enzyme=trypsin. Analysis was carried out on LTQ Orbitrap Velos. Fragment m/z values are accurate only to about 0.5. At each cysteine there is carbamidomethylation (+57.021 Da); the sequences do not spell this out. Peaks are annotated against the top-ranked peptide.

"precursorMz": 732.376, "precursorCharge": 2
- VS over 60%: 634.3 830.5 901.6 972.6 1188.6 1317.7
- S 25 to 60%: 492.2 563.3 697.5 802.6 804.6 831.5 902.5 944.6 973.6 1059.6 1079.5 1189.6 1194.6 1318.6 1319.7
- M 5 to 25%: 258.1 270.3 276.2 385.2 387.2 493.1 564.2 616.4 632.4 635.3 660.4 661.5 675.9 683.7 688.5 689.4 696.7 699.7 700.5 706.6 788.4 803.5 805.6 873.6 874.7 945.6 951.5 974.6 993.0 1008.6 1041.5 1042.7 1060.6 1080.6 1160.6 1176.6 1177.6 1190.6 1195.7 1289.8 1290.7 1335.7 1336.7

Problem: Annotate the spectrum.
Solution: 270.3: b2, 276.2: y2, 385.2: b3, 387.2: y3-H2O, 492.2: y4, 493.1: y4 13C, 563.3: y5, 564.2: y5 13C, 632.4: a6, 634.3: y6, 635.3: y6 13C, 660.4: b6, 675.9: y13²⁺, 689.4: a7, 804.6: y8, 805.6: y8 13C, 830.5: b8, 831.5: b8 13C, 873.6: a9, 901.6: b9, 902.5: b9 13C, 951.5: y9, 972.6: b10, 973.6: b10 13C, 1008.6: y10, 1041.5: b11-H2O, 1059.6: b11, 1060.6: b11 13C, 1079.5: y11, 1080.6: y11 13C, 1160.6: a12, 1176.6: y12-H2O, 1188.6: b12, 1189.6: b12 13C, 1194.6: y12, 1195.7: y12 13C, 1317.7: b13, 1318.6: b13 13C

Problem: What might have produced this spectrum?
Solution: IRDAGFGIAASEEK
Confidence: high